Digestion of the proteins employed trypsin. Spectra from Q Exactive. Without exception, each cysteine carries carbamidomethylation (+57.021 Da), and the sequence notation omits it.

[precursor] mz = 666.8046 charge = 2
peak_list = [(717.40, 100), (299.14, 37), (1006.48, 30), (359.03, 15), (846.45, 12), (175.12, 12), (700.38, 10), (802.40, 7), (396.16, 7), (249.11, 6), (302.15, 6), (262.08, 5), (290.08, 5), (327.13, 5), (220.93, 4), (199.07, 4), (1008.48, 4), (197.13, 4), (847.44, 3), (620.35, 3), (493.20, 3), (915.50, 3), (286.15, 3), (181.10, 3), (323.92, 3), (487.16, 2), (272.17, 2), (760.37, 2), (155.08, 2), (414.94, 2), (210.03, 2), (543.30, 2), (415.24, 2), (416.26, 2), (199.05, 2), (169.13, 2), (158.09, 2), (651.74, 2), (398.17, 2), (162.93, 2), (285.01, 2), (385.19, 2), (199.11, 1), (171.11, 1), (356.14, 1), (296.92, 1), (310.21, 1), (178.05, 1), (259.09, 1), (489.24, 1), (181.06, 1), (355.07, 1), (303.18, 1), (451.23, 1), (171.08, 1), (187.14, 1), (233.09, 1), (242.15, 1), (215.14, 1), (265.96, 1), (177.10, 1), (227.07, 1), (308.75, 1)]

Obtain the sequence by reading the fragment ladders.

From precursor m/z 666.8046 and charge 2+, the neutral mass comes to 1331.595 Da.

y series | from C-terminus | start H2O + H+ (19.018):
y1 175.12: +156.10 = R
y2 303.18: +128.06 = Q
y3 416.26: +113.08 = L/I
y5 620.35: +204.09 = a gap that could be F + G
y6 717.40: +97.05 = P
y7 846.45: +129.05 = E
y8 1006.48: +160.03 = C(+57.02)
Between the last y ion and the whole peptide (MH+): 326.12 = maybe Y + Y

b series, read from the N-terminus, starting from a proton (1.007):
b2 327.13: +326.12 = maybe Y + Y
b3 487.16: +160.03 = C(+57.02)

These singly charged ions give only part of the sequence: [326.12]CEP[204.09]LQR. I and L are not distinguished.

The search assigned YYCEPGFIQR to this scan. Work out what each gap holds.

- YY: calculated 326.127, observed 326.12
- GF: calculated 204.090, observed 204.09
The peptide's calculated mass is 1331.597 Da.

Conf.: 99%
What each peak is:
155.08 → int. PG
158.09 → y_1-NH3
175.12 → y_1
242.15 → int. IQ
262.08 → int. CE-CO
286.15 → y_2-NH3
290.08 → int. CE
299.14 → a_2
302.15 → int. PGF
303.18 → y_2
327.13 → b_2
415.24 → int. PGFI
416.26 → y_3
487.16 → b_3
543.30 → int. PGFIQ
620.35 → y_5
700.38 → y_6-NH3
717.40 → y_6
846.45 → y_7
1006.48 → y_8